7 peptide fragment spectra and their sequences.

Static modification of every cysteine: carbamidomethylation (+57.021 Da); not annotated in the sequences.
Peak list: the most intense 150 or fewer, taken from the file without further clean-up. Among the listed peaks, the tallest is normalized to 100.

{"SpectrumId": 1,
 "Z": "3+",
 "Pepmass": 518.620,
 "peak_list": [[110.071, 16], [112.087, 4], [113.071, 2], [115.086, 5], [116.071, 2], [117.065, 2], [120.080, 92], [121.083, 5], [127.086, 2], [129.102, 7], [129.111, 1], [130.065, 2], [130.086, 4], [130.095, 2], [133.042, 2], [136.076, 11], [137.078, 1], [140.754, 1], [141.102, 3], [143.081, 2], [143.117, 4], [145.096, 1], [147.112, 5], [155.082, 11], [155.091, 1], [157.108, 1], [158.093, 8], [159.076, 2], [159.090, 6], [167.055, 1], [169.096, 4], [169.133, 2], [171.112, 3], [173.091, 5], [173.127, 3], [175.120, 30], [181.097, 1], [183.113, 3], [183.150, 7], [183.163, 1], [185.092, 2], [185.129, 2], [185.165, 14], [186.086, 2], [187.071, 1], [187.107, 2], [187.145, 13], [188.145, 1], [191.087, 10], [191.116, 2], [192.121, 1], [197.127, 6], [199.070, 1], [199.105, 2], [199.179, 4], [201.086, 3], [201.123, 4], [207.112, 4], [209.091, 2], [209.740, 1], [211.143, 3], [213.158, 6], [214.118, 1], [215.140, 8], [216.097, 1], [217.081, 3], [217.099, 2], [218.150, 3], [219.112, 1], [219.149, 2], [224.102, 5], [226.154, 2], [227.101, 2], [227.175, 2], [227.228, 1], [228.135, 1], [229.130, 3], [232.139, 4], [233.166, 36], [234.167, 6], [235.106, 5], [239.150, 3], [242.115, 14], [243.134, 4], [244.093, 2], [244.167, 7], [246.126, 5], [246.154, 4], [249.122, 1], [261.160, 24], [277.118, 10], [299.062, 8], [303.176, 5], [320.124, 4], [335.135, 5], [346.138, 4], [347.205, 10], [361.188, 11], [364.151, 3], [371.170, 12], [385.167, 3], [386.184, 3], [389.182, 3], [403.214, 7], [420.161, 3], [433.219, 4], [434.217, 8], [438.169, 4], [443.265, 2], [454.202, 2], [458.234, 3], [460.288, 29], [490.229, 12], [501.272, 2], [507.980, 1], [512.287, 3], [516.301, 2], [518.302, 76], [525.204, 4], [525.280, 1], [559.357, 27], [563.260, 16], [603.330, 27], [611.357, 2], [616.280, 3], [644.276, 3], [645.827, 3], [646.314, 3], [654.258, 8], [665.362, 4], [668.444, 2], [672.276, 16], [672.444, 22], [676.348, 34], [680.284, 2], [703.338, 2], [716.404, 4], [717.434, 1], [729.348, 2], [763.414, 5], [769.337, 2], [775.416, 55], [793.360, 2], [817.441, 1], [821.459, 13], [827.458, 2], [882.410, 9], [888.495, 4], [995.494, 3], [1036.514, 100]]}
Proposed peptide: NEGHSFPILVLTAR
ID confidence: very strong, 99%
Bond coverage: 11 of 13
Ion assignments: 120.080 immonium F, 175.120 y1, 460.288 y4, 559.357 y5, 672.444 y6, 110.071 immonium H, 672.276 b6, 347.205 y3, 882.410 b8, 654.258 b6-H2O, 158.093 y1-NH3, 121.083 immonium F 13C, 525.204 b5, 438.169 b4, 246.154 y2, 112.087 immonium R-NH3, 385.167 b7^2, 644.276 a6, 995.494 b9, 420.161 b4-H2O, 229.130 y2-NH3, 244.093 b2, 443.265 y4-NH3, 769.337 b7, 157.108 y1-H2O, 216.097 a2

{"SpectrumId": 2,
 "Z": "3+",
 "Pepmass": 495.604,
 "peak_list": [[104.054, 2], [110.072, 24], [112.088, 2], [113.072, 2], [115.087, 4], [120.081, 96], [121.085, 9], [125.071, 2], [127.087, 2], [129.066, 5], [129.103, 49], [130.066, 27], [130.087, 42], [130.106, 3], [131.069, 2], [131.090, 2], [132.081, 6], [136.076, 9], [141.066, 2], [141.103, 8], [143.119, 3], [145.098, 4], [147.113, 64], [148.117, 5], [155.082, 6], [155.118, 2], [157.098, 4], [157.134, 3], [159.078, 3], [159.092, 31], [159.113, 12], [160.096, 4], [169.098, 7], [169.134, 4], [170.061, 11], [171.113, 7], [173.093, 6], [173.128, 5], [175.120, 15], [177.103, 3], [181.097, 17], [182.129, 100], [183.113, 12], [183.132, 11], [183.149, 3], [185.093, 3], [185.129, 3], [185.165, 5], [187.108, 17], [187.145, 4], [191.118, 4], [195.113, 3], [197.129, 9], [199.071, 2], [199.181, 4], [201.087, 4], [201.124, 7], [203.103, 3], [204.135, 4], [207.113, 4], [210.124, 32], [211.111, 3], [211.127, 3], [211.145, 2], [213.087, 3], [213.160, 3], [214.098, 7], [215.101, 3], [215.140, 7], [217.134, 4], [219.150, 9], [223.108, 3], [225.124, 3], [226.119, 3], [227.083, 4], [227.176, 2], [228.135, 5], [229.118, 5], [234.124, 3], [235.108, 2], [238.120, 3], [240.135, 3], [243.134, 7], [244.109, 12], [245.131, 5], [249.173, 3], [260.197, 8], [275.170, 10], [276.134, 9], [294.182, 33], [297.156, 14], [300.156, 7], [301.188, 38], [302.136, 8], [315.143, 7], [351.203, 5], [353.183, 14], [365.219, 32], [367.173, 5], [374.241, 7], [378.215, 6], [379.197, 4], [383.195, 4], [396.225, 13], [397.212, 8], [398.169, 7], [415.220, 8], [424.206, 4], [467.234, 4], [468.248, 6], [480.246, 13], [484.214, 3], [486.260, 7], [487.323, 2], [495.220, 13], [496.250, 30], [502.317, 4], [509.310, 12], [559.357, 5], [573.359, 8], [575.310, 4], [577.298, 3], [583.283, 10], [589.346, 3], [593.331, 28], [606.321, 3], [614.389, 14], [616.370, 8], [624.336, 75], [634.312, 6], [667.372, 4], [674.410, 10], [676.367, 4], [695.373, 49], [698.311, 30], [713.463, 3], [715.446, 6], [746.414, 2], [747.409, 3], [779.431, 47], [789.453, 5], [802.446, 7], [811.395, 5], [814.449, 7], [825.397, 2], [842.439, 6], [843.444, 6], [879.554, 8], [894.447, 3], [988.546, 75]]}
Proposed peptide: DVRPDDLTAEIIK
ID confidence: strong, 90%
Bond coverage: 7 of 12
Ion assignments: 147.113 y1, 129.103 y1-H2O, 130.087 y1-NH3, 698.311 b6, 187.108 a2, 674.410 y6, 583.283 b5, 573.359 y5, 260.197 y2, 811.395 b7, 148.117 y1 13C, 187.145 y3^2, 130.106 y1-H2O 13C, 177.103 b3-H2O^2, 226.119 b4-NH3^2, 131.090 y1-NH3 13C, 112.088 immonium R-NH3

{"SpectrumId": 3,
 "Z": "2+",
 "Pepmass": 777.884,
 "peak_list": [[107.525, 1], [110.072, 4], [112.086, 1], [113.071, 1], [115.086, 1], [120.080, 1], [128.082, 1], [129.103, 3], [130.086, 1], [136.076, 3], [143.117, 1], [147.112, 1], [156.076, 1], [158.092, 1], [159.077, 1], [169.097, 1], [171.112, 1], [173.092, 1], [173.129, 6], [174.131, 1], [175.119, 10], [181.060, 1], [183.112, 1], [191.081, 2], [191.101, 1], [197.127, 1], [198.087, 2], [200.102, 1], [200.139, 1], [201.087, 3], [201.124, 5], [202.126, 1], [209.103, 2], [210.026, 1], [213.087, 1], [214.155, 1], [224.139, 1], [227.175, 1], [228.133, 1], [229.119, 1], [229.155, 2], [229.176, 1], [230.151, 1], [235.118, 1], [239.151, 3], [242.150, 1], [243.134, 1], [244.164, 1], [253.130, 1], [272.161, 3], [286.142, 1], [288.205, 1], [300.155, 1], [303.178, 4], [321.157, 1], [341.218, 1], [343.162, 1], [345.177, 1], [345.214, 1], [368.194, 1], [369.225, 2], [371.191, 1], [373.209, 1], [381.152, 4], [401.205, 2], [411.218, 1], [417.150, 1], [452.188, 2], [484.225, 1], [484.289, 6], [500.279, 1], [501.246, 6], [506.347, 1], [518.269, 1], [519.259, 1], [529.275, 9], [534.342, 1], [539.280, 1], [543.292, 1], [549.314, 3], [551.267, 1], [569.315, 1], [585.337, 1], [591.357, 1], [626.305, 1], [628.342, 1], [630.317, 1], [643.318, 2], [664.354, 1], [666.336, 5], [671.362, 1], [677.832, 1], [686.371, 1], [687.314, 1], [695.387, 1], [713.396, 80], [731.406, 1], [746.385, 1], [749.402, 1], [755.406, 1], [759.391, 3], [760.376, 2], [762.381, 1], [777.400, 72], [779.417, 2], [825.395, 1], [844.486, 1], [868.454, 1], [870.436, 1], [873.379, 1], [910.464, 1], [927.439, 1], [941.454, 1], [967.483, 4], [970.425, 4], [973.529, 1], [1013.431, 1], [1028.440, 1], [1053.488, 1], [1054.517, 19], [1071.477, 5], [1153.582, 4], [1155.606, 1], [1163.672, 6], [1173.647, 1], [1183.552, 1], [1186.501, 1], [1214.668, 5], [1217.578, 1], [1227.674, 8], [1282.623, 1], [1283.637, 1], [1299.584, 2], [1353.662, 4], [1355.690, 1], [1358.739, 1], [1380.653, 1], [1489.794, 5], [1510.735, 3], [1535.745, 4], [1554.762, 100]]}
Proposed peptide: VRIDTPGEADYYR
ID confidence: very strong, 99%
Bond coverage: 9 of 12
Ion assignments: 1554.762 parent, 1054.517 b10, 175.119 y1, 501.246 y3, 484.289 b4, 1071.477 y9, 970.425 y8, 239.151 b2-NH3, 136.076 immonium Y, 1299.584 y11, 868.454 b8, 687.314 y5, 585.337 b5, 1186.501 y10, 112.086 immonium R-NH3, 321.157 y2-NH3, 158.092 y1-NH3, 1380.653 b12, 1217.578 b11, 484.225 y3-NH3, 873.379 y7

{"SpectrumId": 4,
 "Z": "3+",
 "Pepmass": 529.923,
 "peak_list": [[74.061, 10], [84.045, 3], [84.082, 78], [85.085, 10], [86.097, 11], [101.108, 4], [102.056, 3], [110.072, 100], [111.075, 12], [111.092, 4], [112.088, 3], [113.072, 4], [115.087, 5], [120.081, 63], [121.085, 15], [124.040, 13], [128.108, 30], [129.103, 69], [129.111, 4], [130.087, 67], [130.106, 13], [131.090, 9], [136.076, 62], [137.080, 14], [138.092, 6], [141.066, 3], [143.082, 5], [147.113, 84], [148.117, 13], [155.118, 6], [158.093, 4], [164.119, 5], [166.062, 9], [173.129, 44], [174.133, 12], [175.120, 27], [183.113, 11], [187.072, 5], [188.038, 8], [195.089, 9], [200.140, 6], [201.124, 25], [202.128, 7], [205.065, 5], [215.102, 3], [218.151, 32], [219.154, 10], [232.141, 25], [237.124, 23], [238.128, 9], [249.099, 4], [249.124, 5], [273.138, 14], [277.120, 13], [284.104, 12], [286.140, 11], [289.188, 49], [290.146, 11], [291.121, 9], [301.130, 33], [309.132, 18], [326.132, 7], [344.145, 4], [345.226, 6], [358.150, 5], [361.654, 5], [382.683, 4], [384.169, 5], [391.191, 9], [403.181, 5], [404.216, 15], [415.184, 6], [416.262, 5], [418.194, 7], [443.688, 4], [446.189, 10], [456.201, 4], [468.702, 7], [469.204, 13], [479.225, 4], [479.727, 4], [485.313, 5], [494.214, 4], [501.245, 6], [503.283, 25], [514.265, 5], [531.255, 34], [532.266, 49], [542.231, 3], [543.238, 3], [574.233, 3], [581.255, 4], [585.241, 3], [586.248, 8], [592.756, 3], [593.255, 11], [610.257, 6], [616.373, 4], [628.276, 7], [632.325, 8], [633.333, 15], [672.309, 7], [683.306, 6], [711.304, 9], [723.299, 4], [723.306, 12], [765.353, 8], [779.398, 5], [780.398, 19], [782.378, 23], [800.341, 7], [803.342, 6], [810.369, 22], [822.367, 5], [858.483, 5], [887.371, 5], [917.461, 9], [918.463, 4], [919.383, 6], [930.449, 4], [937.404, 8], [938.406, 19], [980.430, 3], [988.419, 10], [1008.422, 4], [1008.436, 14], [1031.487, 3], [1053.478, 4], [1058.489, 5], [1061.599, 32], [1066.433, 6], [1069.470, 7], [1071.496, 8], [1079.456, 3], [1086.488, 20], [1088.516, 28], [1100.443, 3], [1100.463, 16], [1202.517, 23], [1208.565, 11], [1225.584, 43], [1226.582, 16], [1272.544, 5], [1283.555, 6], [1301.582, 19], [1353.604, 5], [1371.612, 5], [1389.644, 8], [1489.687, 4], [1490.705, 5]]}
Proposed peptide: VTYHGNHFEVDAAK
ID confidence: very strong, 99%
Bond coverage: 10 of 13
Ion assignments: 110.072 immonium H, 147.113 y1, 84.082 immonium K-NH3, 129.103 y1-H2O, 130.087 y1-NH3, 120.081 immonium F, 136.076 immonium Y, 289.188 y3, 173.129 a2, 218.151 y2, 503.283 y5, 201.124 b2, 309.132 internal HGN, 121.085 immonium F 13C, 404.216 y4, 137.080 immonium Y 13C, 148.117 y1 13C, 130.106 y1-H2O 13C, 174.133 a2 13C, 111.075 immonium H 13C, 183.113 b2-H2O, 286.140 internal VDA, 85.085 immonium K-NH3 13C, 74.061 y1^2, 446.189 internal HGNH, 219.154 y2 13C, 131.090 y1-NH3 13C, 632.325 y6, 202.128 b2 13C, 672.309 b6, 200.140 y2-H2O, 415.184 internal EVDA, 501.245 b4, 358.150 internal YHG, 779.398 y7, 456.201 internal GNHF, 101.108 immonium K, 344.145 internal EVD, 84.045 immonium E-H2O, 102.056 immonium E

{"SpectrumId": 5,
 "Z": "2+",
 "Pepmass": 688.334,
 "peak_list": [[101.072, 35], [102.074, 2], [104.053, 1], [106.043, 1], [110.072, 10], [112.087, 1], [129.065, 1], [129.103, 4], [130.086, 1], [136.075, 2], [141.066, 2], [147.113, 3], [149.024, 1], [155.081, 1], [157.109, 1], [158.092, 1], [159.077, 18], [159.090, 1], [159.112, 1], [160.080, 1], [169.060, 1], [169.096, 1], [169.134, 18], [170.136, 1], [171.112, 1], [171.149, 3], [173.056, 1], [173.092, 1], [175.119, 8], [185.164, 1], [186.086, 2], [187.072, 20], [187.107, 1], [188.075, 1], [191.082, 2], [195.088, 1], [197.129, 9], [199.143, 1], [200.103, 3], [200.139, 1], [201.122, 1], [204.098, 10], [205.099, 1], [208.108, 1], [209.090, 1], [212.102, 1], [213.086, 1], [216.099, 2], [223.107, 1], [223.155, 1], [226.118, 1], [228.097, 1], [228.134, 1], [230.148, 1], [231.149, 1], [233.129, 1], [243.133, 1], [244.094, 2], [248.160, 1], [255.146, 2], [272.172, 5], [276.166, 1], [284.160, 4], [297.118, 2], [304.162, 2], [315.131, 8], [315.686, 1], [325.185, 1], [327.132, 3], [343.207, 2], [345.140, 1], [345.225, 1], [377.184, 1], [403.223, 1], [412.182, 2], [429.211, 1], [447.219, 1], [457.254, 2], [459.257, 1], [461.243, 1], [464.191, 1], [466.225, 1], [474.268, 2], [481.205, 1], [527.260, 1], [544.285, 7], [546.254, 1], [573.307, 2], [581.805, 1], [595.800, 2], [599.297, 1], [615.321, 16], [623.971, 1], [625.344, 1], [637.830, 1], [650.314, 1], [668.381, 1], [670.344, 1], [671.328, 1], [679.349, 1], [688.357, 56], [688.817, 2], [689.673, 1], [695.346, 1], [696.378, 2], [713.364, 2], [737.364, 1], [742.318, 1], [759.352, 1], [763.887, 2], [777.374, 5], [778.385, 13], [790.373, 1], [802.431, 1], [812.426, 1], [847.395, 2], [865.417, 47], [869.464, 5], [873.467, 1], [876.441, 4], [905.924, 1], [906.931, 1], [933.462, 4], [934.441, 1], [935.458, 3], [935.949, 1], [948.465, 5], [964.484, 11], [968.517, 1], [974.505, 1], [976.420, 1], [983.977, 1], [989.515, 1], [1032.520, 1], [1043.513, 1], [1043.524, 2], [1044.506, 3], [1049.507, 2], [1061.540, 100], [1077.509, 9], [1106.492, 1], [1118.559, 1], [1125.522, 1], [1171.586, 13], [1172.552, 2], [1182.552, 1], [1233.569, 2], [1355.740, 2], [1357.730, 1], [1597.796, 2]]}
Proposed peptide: DAQPVSYASNAPR
ID confidence: very strong, 99%
Bond coverage: 11 of 12
Ion assignments: 1061.540 y10, 865.417 y8, 101.072 immonium Q, 187.072 b2, 159.077 a2, 169.134 internal PV-CO, 615.321 y6, 778.385 y7, 1171.586 y11-H2O, 964.484 y9, 197.129 internal PV, 175.119 y1, 315.131 b3, 544.285 y5, 272.172 y2, 284.160 internal PVS, 1044.506 y10-NH3, 200.103 internal AQ, 255.146 y2-NH3, 343.207 y3, 457.254 y4, 1043.524 y10-H2O, 412.182 b4, 297.118 b3-H2O, 136.075 immonium Y, 102.074 immonium Q 13C, 186.086 internal NA, 170.136 internal PV-CO 13C, 158.092 y1-NH3, 325.185 internal QPV, 169.096 internal AP, 112.087 immonium R-NH3, 188.075 b2 13C, 159.112 internal VS-CO, 226.118 internal QP, 187.107 internal VS, 157.109 y1-H2O, 160.080 a2 13C, 527.260 y5-NH3, 169.060 b2-H2O

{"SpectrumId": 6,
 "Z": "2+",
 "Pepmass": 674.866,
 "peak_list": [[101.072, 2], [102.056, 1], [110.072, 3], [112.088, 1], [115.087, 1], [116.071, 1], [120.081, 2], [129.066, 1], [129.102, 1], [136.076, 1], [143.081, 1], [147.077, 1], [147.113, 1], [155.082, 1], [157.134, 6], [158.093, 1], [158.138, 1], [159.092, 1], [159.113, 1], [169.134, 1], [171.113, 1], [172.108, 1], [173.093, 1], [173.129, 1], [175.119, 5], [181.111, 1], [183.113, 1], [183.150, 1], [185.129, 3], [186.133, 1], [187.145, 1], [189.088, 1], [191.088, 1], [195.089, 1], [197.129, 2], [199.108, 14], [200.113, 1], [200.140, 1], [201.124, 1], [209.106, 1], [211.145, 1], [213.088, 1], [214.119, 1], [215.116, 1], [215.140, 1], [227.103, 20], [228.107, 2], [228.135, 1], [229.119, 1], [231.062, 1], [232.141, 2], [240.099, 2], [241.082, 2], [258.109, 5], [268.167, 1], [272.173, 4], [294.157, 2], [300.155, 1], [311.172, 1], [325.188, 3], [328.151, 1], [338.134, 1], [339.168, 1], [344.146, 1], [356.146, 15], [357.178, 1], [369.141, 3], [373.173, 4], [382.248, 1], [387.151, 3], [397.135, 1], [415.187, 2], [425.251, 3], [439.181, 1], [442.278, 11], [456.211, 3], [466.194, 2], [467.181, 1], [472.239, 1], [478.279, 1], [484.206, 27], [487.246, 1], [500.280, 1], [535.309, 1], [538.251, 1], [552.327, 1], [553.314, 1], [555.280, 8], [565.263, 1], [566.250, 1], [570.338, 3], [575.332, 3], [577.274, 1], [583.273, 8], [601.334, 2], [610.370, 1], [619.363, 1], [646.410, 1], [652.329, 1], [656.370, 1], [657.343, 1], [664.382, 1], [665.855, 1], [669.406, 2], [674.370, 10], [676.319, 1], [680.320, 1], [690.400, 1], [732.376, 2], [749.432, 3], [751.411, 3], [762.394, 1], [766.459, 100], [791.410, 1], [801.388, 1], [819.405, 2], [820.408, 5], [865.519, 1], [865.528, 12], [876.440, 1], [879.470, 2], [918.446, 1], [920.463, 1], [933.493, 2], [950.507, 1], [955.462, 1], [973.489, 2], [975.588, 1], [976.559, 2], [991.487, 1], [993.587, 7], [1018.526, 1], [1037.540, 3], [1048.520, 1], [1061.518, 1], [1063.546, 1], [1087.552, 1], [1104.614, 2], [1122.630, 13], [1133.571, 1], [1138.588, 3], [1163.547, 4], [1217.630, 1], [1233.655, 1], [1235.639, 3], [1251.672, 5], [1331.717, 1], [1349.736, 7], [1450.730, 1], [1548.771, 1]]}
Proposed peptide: IPTSAQSASALFR
ID confidence: strong, 90%
Bond coverage: 8 of 12
Ion assignments: 175.119 y1, 1235.639 y12, 1138.588 y11, 575.332 y5-H2O, 751.411 y7, 1037.540 y10, 120.081 immonium F, 879.470 y8, 101.072 immonium Q, 211.145 b2, 950.507 y9, 183.150 a2, 158.093 y1-NH3, 664.382 y6, 112.088 immonium R-NH3, 1217.630 y12-H2O, 665.855 parent-H2O^2

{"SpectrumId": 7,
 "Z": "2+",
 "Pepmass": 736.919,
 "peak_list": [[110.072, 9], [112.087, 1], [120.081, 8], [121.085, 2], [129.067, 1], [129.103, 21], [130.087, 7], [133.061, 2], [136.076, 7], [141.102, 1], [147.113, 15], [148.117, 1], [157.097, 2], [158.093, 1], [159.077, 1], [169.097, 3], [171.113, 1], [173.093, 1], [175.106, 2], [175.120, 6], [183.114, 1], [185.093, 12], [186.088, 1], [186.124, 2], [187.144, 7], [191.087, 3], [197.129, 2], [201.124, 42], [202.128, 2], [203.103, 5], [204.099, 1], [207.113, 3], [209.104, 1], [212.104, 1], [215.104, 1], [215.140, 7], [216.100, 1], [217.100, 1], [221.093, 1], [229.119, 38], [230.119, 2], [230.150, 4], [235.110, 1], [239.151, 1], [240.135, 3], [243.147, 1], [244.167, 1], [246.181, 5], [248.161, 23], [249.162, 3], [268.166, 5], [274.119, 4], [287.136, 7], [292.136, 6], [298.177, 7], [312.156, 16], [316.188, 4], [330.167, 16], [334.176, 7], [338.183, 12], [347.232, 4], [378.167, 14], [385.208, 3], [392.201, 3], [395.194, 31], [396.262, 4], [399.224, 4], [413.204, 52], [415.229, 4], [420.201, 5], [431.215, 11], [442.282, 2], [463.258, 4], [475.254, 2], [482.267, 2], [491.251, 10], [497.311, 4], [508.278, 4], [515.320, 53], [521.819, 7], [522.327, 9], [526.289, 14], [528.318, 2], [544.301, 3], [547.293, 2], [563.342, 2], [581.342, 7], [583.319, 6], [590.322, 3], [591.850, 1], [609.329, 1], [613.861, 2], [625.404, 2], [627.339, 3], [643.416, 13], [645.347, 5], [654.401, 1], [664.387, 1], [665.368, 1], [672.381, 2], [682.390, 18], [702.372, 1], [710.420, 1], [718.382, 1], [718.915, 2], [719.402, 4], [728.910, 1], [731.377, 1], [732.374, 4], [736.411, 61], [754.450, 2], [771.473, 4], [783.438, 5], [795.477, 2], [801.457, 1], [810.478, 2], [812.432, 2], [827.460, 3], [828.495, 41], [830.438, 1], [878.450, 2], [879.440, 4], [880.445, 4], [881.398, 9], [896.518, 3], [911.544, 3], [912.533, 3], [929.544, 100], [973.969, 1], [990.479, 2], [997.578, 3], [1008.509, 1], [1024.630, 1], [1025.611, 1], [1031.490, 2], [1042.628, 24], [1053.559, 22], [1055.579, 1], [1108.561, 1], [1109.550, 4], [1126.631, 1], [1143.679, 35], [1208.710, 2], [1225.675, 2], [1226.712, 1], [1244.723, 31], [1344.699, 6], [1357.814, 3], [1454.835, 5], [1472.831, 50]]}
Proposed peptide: DLTTITGQKPAVTK
ID confidence: very strong, 99%
Bond coverage: 13 of 13
Ion assignments: 929.544 y9, 515.320 y5, 413.204 b4-H2O, 1472.831 parent, 201.124 a2, 828.495 y8, 229.119 b2, 1143.679 y11, 1244.723 y12, 1042.628 y10, 248.161 y2, 129.103 y1-H2O, 312.156 b3-H2O, 330.167 b3, 147.113 y1, 526.289 b5-H2O, 643.416 y6, 185.093 internal TT-H2O, 431.215 b4, 298.177 internal LTT-H2O, 287.136 internal TGQ, 215.140 internal LT, 187.144 internal LT-CO, 521.819 y10^2, 130.087 y1-NH3, 203.103 internal TT, 268.166 internal PAV, 645.347 b6, 316.188 internal LTT, 230.150 y2-H2O, 497.311 y5-H2O, 347.232 y3, 396.262 internal KPAV, 771.473 y7, 415.229 internal TGQK, 169.097 internal PA, 627.339 b6-H2O, 1357.814 y13, 544.301 b5, 249.162 y2 13C, 202.128 a2 13C, 613.861 y12-H2O^2, 563.342 y11-H2O^2, 1225.675 b12, 810.478 y8-H2O, 197.129 internal LT-H2O, 754.450 y7-NH3, 625.404 y6-H2O, 702.372 b7, 1226.712 y12-H2O, 171.113 internal AV, 159.077 internal TG, 141.102 internal PA-CO, 1055.579 b10, 148.117 y1 13C, 1025.611 y10-NH3, 158.093 internal GQ-CO, 186.088 internal GQ

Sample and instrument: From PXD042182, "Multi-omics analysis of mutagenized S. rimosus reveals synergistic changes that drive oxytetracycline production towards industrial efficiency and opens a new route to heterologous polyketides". The sample material stems from Streptomyces rimosus subsp. rimosus. Digestion was done with trypsin. Mass spectrometer: Q Exactive HF. Charge deconvolution was applied to those fragments whose charge was readable.